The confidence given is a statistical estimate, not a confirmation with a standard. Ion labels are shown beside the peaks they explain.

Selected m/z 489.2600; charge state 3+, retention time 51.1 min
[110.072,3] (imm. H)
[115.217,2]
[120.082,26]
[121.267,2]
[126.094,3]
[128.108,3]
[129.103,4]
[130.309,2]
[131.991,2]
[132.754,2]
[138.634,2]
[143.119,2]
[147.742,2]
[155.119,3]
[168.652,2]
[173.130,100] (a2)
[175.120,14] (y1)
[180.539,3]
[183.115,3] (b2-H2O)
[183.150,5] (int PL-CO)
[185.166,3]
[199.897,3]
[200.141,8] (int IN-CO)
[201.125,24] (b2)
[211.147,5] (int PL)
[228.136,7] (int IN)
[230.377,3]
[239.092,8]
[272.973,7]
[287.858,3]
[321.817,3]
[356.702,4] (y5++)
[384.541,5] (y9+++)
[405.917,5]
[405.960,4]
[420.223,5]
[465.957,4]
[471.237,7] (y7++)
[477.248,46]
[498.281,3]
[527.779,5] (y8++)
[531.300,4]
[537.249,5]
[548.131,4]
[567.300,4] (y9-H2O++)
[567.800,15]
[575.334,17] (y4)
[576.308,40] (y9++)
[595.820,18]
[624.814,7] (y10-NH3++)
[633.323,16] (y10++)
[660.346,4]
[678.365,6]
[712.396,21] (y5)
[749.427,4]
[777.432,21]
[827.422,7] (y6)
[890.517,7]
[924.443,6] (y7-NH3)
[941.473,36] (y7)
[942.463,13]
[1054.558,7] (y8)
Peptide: SINPLNDHWTLR
Confidence in the match: confident, 99%
Runners-up: nothing close
Precursor mass error: +7.4 ppm | Neutral mass: 1464.758 Da | Order not fixed by the main ion series: S1-I2, W9-L11

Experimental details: Sample: Homo sapiens. Ion dissociation was performed by HCD.